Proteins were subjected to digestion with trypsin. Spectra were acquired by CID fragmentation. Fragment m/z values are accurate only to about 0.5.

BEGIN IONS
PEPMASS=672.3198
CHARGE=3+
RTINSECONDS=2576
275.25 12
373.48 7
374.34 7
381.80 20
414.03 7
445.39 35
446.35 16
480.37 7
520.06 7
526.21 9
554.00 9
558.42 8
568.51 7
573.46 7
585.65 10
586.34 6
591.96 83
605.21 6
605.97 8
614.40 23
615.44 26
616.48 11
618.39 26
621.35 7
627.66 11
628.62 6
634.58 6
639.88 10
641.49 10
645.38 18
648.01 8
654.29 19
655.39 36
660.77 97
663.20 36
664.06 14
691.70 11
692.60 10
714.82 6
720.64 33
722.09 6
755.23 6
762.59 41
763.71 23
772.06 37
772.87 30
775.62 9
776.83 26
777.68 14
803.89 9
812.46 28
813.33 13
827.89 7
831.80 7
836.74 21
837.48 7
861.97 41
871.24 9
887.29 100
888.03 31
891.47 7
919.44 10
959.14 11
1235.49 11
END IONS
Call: EITENM[Oxidation]DKFEM[Oxidation]GIAVQK, 99%
Modifications: oxidation on M6 and oxidation on M11
Calculated monoisotopic mass: 2013.9387 Da
Share of listed intensity explained: 52%
Bonds covered: 13 of 16
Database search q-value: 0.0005
From protein: Valine--tRNA ligase (valS, A0A1M5ZU27)
Measured neutral mass: 2013.938 Da
Explained peaks:
887.29: y15(2+)
591.96: y15(3+)
762.59: y7
861.97: b15-18(2+)
772.06: y13(2+)
445.39: y4
720.64: b12-18(2+)
812.46: b14-18(2+)
615.44: y6
618.39: b10-18(2+)
763.71: y7 M+1
836.74: y14(2+)
381.80: y7(2+)
275.25: y2
616.48: y6 M+1
627.66: b10(2+)
641.49: y11(2+)
554.00: b9-18(2+)
871.24: b15(2+)
558.42: y5
374.34: y3
480.37: b8-18(2+)
520.06: y9(2+)
891.47: y8
714.82: y12(2+)